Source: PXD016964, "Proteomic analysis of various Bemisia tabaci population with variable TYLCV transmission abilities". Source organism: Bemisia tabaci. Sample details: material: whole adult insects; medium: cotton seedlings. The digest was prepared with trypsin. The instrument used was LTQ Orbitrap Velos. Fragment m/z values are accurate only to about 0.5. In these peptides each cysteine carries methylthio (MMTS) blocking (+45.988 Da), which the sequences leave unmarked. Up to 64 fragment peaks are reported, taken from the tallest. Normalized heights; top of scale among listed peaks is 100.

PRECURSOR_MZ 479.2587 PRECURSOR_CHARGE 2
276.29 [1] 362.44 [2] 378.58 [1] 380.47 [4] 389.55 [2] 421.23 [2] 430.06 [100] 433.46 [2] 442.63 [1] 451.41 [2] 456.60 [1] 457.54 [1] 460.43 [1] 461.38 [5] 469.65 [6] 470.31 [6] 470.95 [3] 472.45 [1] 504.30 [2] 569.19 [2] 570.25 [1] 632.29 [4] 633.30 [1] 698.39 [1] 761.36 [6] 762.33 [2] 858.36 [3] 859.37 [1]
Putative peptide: VPEQDLTR
Assignment confidence: probable, 90%
Modifications: none | Theoretical neutral mass: 956.4927 Da | Share of listed intensity explained: 75% | Bonds covered: 3 of 7 | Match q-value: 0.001 | Source protein: T-complex protein 1 subunit eta (BEMITA_LOCUS10104, A0A9P0G2M0) | Location: 315-322 | Order not shown by the fragments: Q4-R8
Annotation:
430.06	y(7)^2
470.31	prec-H2O^2
632.29	y(5)
633.30	y(5) M+1
761.36	y(6)
762.33	y(6) M+1
858.36	y(7)
859.37	y(7) M+1